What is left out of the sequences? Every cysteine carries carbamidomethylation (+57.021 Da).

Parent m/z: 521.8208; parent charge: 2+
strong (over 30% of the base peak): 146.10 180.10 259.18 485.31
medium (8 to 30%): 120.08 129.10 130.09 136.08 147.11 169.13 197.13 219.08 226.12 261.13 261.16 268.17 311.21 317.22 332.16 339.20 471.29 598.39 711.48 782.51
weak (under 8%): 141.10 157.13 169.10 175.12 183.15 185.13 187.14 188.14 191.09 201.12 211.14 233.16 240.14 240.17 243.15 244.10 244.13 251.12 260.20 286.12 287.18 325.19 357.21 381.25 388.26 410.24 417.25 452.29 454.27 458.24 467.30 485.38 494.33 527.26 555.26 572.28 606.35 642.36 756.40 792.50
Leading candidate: LM[Oxidation]AIIPAGLK, confident
Mods: oxidation on M2; Explained intensity: 44%; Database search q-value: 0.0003; Source protein: Uncharacterized protein (TDE_2734, Q73J42)
Fragment matches: [(129.10, "y(1)-18"), (130.09, "y(1)-17"), (147.11, "y(1)"), (197.13, "b(2)-64"), (226.12, "internal PAG"), (260.20, "y(2)"), (261.13, "b(2)"), (268.17, "b(3)-64"), (317.22, "y(3)"), (332.16, "b(3)"), (339.20, "internal IPAG"), (381.25, "b(4)-64"), (388.26, "y(4)"), (485.31, "y(5)"), (494.33, "b(5)-64"), (598.39, "y(6)"), (711.48, "y(7)"), (782.51, "y(8)")]

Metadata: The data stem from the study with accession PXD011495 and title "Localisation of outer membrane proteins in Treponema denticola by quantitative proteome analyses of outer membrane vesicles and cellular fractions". This sample is of Treponema denticola ATCC 35405 origin. Experimental condition: strain: ATCC 35405. Proteins were digested with trypsin. Recorded with HCD fragmentation (instrument: Q Exactive).